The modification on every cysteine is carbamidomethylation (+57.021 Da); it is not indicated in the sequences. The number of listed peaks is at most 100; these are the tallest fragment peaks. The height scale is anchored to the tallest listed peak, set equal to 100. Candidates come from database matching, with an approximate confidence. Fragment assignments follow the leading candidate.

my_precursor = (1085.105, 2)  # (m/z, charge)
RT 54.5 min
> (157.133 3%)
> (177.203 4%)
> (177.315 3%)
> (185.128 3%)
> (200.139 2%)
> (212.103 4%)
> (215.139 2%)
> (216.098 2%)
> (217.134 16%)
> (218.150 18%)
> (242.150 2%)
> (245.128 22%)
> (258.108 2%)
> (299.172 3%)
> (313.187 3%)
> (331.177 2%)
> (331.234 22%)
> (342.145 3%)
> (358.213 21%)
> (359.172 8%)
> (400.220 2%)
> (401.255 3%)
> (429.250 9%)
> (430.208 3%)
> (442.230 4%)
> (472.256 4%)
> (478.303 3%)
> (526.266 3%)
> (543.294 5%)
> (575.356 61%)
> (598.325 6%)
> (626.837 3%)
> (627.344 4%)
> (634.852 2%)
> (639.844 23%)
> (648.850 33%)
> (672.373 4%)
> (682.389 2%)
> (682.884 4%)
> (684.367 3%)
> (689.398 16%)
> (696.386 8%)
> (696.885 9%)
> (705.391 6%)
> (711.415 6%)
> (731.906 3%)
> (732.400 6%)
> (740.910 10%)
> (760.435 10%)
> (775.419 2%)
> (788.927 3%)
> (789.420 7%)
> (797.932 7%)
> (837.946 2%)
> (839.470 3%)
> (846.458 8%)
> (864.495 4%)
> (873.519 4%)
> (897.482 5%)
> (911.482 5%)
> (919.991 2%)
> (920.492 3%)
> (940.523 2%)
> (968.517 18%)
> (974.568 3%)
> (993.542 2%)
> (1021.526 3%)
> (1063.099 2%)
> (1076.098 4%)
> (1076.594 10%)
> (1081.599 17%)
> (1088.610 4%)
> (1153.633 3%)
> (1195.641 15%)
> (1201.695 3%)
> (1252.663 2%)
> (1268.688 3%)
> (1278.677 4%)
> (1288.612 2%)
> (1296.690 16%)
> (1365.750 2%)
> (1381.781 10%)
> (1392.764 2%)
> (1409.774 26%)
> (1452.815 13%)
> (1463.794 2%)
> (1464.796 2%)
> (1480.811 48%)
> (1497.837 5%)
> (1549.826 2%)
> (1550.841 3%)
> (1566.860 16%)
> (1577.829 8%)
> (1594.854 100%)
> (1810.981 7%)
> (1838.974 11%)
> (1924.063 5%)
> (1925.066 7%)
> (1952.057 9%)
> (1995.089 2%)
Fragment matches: 218.150 (y_2); 331.234 (y_3); 478.303 (y_4); 575.356 (y_5); 689.398 (y_6); 760.435 (y_7); 873.519 (y_8); 974.568 (y_9); 1088.610 (y_10); 1201.695 (y_11); 864.495 (y_15^2); 185.128 (b_2); 313.187 (b_3); 442.230 (b_4); 711.415 (b_6); 839.470 (b_7); 968.517 (b_8); 1081.599 (b_9); 1195.641 (b_10); 598.325 (b_10^2); 1296.690 (b_11); 648.850 (b_11^2); 1409.774 (b_12); 705.391 (b_12^2); 1480.811 (b_13); 740.910 (b_13^2); 1594.854 (b_14); 797.932 (b_14^2); 846.458 (b_15^2); 1838.974 (b_16); 919.991 (b_16^2); 1952.057 (b_17); 200.139 (y_2-H2O); 672.373 (y_6-NH3); 1278.677 (b_11-H2O); 639.844 (b_11-H2O^2); 696.386 (b_12-H2O^2); 1463.794 (b_13-NH3); 731.906 (b_13-H2O^2); 732.400 (b_13-NH3^2); 1577.829 (b_14-NH3); 788.927 (b_14-H2O^2); 789.420 (b_14-NH3^2); 837.946 (b_15-NH3^2); 911.482 (b_16-NH3^2); 157.133 (a_2); 940.523 (a_8); 1268.688 (a_11); 1381.781 (a_12); 1452.815 (a_13); 1566.860 (a_14); 1810.981 (a_16); 1924.063 (a_17); 1076.098 (precursor-H2O^2); 1076.594 (precursor-NH3^2); 212.103 (internal NP); 215.139 (internal TL); 216.098 (internal NT); 217.134 (internal PF-CO); 242.150 (internal LQ); 245.128 (internal PF); 258.108 (internal QE); 299.172 (internal LAN); 358.213 (internal PFL); 359.172 (internal NPF); 400.220 (internal NTLA); 429.250 (internal PFLA); 430.208 (internal ANPF); 472.256 (internal NPFL); 696.885 (b_12-H2O^2 isotope); 920.492 (b_16^2 isotope); 1464.796 (b_13-NH3 isotope); 1925.066 (a_17 isotope)
Peptide: ALQELRQELNTLANPFLAK
Confidence: almost certain, 99%
PTMs: none | Molecular formula: C97H161N27O29 | Matched intensity: 91% | Bond coverage: 15 of 18 | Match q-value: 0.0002 | Protein match: Alpha-hemoglobin-stabilizing protein (AHSP, Q9NZD4) | Residues: 66-84 | Residues the ladder does not order: A1-L2, L5-R6, A18-K19

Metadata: Sample: Homo sapiens. Proteolytic enzyme: trypsin. Spectra were acquired by HCD fragmentation; the instrument was Orbitrap Fusion Lumos.